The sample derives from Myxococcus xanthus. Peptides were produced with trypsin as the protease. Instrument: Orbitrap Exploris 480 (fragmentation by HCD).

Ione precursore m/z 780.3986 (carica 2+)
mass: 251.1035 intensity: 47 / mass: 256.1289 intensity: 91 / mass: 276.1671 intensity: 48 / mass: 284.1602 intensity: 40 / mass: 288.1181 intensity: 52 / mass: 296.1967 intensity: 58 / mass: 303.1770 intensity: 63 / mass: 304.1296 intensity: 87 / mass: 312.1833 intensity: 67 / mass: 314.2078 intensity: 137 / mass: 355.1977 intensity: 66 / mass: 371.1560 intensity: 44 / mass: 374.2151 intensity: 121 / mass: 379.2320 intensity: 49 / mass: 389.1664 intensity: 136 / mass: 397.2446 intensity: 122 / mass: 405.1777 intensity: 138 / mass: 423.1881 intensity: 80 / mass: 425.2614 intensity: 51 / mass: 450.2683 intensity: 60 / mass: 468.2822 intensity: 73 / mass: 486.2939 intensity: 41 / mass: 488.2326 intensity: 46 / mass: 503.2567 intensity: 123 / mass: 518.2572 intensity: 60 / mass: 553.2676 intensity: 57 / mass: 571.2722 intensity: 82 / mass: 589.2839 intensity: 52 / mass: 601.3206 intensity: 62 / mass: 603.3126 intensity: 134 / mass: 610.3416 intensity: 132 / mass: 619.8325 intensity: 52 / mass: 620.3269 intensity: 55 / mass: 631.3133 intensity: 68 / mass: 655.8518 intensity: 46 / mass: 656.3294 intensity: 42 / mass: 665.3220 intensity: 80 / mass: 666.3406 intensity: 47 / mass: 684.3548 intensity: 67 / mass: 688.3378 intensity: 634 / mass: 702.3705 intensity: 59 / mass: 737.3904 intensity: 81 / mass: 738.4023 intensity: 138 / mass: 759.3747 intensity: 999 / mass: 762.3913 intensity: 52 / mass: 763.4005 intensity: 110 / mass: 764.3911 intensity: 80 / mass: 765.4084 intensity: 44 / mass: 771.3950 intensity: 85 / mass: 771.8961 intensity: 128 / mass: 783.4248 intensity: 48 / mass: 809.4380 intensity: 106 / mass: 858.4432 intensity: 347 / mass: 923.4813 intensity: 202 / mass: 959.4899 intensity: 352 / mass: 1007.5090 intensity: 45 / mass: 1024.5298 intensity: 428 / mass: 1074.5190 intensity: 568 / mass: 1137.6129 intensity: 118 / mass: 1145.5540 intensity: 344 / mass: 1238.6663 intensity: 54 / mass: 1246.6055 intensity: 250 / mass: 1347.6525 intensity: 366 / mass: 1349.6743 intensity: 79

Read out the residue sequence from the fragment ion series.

Precursor neutral mass is 1558.783 Da (m/z 780.3986, charge state 2+).

y ladder as read from the C-terminus, with water plus a proton (19.018) as the base:
y2 303.1770: +284.1592 = a gap consistent with Q + R
y3 374.2151: +71.0381 = A
y4 503.2567: +129.0416 = E
y5 631.3133: +128.0566 = Q
y6 688.3378: +57.0245 = G
y7 759.3747: +71.0369 = A
y8 858.4432: +99.0685 = V
y9 959.4899: +101.0467 = T
y10 1074.5190: +115.0291 = D
y11 1145.5540: +71.0350 = A
y12 1246.6055: +101.0515 = T
y13 1347.6525: +101.0470 = T
The last y ion falls 212.14 short of MH+, which corresponds to a gap consistent with L/I + V

The b series goes from the N-terminus, and its starting value is a proton (1.007):
b? 314.2078: +313.2005 = a stretch of undetermined residues
b? 486.2939: +172.0861 = a gap consistent with A + T
b? 601.3206: +115.0267 = D
b? 702.3705: +101.0499 = T

So far the sequence reads [212.14]TTADTVAGQEA[284.1592], with masses in place of the unread parts.

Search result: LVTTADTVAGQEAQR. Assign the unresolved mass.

- LV: calculated 212.152, observed 212.14
- QR: calculated 284.160, observed 284.1592
Peptide mass: 1558.795 Da (calculated).

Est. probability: 90%
Labelled peaks: {"288.1181": "internal-TAD", "296.1967": "b(3)-H2O", "303.1770": "y(2)", "314.2078": "b(3)", "374.2151": "y(3)", "389.1664": "internal-TTAD", "397.2446": "b(4)-H2O", "468.2822": "b(5)-H2O", "486.2939": "b(5)", "503.2567": "y(4)", "601.3206": "b(6)", "631.3133": "y(5)", "665.3220": "y(13)-H2O++", "684.3548": "b(7)-H2O", "688.3378": "y(6)", "702.3705": "b(7)", "759.3747": "y(7)", "771.3950": "precursor-H2O++", "771.8961": "precursor-NH3++", "783.4248": "b(8)-H2O", "858.4432": "y(8)", "959.4899": "y(9)", "1074.5190": "y(10)", "1145.5540": "y(11)", "1246.6055": "y(12)", "1347.6525": "y(13)"}